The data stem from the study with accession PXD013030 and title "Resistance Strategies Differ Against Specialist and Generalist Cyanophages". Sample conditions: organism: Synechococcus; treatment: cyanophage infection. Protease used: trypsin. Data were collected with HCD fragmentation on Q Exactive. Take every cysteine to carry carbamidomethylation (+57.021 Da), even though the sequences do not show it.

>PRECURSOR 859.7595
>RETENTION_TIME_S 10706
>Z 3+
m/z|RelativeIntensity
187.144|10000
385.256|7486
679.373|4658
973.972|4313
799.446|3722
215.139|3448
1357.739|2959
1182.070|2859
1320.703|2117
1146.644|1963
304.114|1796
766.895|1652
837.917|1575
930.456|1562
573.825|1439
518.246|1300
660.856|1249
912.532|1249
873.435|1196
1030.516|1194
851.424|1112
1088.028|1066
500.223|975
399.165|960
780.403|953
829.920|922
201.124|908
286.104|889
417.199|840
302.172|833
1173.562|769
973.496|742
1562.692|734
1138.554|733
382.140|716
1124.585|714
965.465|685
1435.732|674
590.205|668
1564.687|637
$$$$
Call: TISTDISNADSDPNPHIWLDPIR 0.99
Modified residues: none
Molecular formula: C112H173N31O39
Mass error: +2.3 ppm
Cleavages seen: 14 of 22
Measured neutral mass: 2576.257 Da
Fragment annotation: 187.144 (a2), 201.124 (internal IS), 215.139 (b2), 286.104 (internal STD-H2O), 302.172 (b3), 304.114 (internal STD), 385.256 (y3), 417.199 (internal ISTD), 518.246 (b5), 573.825 (y9 2+), 679.373 (y11 2+), 780.403 (y13 2+), 799.446 (y6), 837.917 (y14 2+), 873.435 (y15 2+), 912.532 (y7), 930.456 (y16 2+), 965.465 (y17-NH3 2+), 973.972 (y17 2+), 1030.516 (y18 2+), 1088.028 (y19 2+), 1138.554 (y20 2+), 1146.644 (y9), 1173.562 (y21-NH3 2+), 1182.070 (y21 2+), 1357.739 (y11)